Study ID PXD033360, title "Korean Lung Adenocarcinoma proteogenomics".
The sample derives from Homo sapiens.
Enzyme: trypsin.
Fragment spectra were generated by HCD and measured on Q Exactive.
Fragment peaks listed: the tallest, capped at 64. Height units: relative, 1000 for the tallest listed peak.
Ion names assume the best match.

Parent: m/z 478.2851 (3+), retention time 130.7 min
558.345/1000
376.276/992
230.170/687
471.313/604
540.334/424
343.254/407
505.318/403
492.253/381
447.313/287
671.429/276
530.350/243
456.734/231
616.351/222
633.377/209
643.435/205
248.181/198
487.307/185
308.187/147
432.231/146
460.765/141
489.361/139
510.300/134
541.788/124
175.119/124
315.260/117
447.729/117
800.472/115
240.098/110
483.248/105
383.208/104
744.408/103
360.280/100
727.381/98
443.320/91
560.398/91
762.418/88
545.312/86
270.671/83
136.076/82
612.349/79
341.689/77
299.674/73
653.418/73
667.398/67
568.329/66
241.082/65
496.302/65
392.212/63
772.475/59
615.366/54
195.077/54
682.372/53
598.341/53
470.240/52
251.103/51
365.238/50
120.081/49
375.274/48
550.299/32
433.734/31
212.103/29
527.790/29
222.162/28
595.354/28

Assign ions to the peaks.
376.28 [y1 +K(tmt)] | 505.32 [y2 +E] | 633.38 [y3 +Q] | 762.42 [y4 +E] | 343.25 [b1 +(tmt)-L] | 471.31 [b2 +Q] | 558.35 [b3 +S] | 671.43 [b4 +L] | 800.47 [b5 +E] | 487.31 [y2-H2O] | 615.37 [y3-H2O] | 616.35 [y3-NH3] | 308.19 [y3-H2O^2] | 744.41 [y4-H2O] | 540.33 [b3-H2O] | 653.42 [b4-H2O] | 315.26 [a1] | 443.32 [a2] | 530.35 [a3] | 643.44 [a4] | 772.48 [a5] | 230.17 [whole tag]

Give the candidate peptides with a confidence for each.
(tmt)-LQSLEQEK(tmt)
Certainty: 0.99

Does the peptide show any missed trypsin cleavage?
No missed cleavages.

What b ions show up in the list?
b1, b2, b3, b4 and b5.